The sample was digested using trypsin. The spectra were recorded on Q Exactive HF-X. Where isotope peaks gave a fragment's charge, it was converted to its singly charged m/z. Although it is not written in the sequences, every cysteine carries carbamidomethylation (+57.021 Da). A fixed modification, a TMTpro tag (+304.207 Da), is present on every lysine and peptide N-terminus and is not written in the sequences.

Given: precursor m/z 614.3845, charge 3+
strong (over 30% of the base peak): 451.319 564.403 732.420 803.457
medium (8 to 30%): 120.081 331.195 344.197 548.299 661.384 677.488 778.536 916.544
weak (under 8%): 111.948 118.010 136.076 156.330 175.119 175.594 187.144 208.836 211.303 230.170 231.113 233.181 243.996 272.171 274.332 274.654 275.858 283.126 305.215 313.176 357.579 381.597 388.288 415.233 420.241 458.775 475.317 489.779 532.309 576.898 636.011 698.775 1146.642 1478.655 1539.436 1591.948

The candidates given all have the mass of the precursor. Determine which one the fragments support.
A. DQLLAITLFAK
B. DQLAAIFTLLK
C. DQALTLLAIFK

(B)
The counts of b and y ions that match are 4 for A, 10 for B and 4 for C.

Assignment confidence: 99%
Fragment annotation:
803.457: b5
732.420: b4
451.319: y1
564.403: y2
120.081: imm(F)
916.544: b6
661.384: b3
548.299: b2
677.488: y3
778.536: y4
420.241: b1
1146.642: b8-H2O
305.215: intact tag